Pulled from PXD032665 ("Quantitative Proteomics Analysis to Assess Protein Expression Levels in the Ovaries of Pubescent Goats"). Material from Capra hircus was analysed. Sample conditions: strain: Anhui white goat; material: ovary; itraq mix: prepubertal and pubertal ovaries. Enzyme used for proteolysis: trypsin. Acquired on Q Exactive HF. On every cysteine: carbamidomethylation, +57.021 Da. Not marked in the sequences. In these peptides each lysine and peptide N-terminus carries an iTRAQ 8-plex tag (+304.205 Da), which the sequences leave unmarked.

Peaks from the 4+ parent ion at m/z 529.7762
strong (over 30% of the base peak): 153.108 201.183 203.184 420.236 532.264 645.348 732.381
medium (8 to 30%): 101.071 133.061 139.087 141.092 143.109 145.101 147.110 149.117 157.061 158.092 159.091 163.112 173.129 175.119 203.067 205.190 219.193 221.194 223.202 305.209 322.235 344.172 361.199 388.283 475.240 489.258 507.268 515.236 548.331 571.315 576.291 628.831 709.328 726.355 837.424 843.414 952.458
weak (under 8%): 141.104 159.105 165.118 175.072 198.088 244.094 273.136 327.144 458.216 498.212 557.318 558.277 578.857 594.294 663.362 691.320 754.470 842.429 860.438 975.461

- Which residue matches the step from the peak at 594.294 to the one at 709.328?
  The step is 115.034; aspartate (D) has residue mass 115.027 and matches it.

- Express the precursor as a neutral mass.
  Using (m/z − 1.00728) × 4, the mass is 2115.076 Da.

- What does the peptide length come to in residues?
  The peptide has 13 residues.

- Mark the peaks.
  y1: 175.119
y2: 361.199
y3: 475.240
y4: 532.264
y5: 645.348
y6: 732.381
y7: 860.438
y8: 975.461
b1: 420.236
b2: 507.268
b3: 594.294
b4: 709.328
b5^2: 571.315
b6^2: 628.831
y1-NH3: 158.092
y2-NH3: 344.172
y3-NH3: 458.216
y4-NH3: 515.236
y7-H2O: 842.429
y7-NH3: 843.414
b2-H2O: 489.258
b3-H2O: 576.291
b4-H2O: 691.320
internal SS-H2O: 157.061
internal SS: 175.072
internal SD: 203.067
internal DQ: 244.094
internal DK: 548.331
internal DKD: 663.362
immonium Q: 101.071
immonium W: 159.091

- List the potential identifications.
  N(deam)SSDKDQSLGNWR - secure, 99%

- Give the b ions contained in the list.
  b1, b2, b3, b4, b5 and b6.